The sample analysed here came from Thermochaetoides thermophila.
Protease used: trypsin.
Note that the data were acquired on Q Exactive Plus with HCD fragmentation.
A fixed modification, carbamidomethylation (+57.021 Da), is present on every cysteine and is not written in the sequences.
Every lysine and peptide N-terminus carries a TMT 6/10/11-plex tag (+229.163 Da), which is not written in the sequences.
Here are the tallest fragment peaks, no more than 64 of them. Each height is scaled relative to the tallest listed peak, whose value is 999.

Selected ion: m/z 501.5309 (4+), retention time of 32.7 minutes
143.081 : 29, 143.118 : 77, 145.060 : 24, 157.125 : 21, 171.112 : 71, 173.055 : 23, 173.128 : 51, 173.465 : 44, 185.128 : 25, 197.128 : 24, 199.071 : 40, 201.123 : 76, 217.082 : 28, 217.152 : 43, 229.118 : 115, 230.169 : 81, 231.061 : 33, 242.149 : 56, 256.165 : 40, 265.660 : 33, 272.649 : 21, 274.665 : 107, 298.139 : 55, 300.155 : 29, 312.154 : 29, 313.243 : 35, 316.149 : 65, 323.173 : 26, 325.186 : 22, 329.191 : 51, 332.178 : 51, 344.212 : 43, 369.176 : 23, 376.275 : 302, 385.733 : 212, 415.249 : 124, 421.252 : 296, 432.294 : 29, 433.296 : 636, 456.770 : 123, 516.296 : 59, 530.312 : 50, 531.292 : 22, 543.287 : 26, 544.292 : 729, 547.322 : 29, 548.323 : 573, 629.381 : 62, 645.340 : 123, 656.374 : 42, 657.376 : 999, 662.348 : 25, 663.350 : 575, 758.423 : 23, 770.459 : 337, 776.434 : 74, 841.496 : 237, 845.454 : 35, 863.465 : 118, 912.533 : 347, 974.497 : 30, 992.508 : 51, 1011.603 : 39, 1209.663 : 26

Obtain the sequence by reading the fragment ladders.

Converting the precursor at m/z 501.5309 (4+) to neutral mass gives 2002.094 Da.

y-ion ladder, read starting at the C-terminus, from H2O plus a proton (19.018):
y1 376.275: +357.257 = K(+229.16)
y2 433.296: +57.021 = G
y3 548.323: +115.027 = tentatively D
y4 663.350: +115.027 = D
y5 776.434: +113.084 = L/I
y6 863.465: +87.031 = S
y7 992.508: +129.043 = E
From the end of the y ladder to the whole peptide (MH+): 1010.59 = a gap (residues unknown)

For the b series, read from the N-terminus and start from a proton (1.007):
b1 344.212: +343.205 = N with the terminal +229.16
b2 415.249: +71.037 = A
b3 544.292: +129.043 = E
b4 657.376: +113.084 = L/I
b5 770.459: +113.083 = L/I
b6 841.496: +71.037 = A
b7 912.533: +71.037 = A
b8 1011.603: +99.070 = V

What the steps support is NAELLAAVESLD{115.027}GK; they leave the rest open. Read L as L or I.

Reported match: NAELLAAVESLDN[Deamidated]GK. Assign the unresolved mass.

115.027: N[Deamidated], 115.027 by calculation
The whole peptide comes to 2002.099 Da, against 2002.094 measured.

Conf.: confident, 99%
Peak assignments: 376.275 is y1; 433.296 is y2; 217.152 is y2(2+); 548.323 is y3; 274.665 is y3(2+); 663.350 is y4; 332.178 is y4(2+); 776.434 is y5; 863.465 is y6; 992.508 is y7; 344.212 is b1; 415.249 is b2; 544.292 is b3; 657.376 is b4; 770.459 is b5; 841.496 is b6; 912.533 is b7; 1011.603 is b8; 530.312 is y3-H2O; 531.292 is y3-NH3; 645.340 is y4-H2O; 323.173 is y4-H2O(2+); 758.423 is y5-H2O; 845.454 is y6-H2O; 974.497 is y7-H2O; 1209.663 is b10-H2O; 516.296 is a3; 629.381 is a4; 143.081 is int AA; 143.118 is int AV-CO; 145.060 is int N[Deamidated]G-CO; 171.112 is int AV; 173.055 is int N[Deamidated]G; 173.128 is int SL-CO; 185.128 is int LA; 199.071 is int ES-H2O; 201.123 is int SL; 217.082 is int ES; 229.118 is int VE; 231.061 is int DN[Deamidated]; 242.149 is int AAV; 256.165 is int LAA; 298.139 is int VES-H2O; 300.155 is int AVE; 316.149 is int VES; 230.169 is whole tag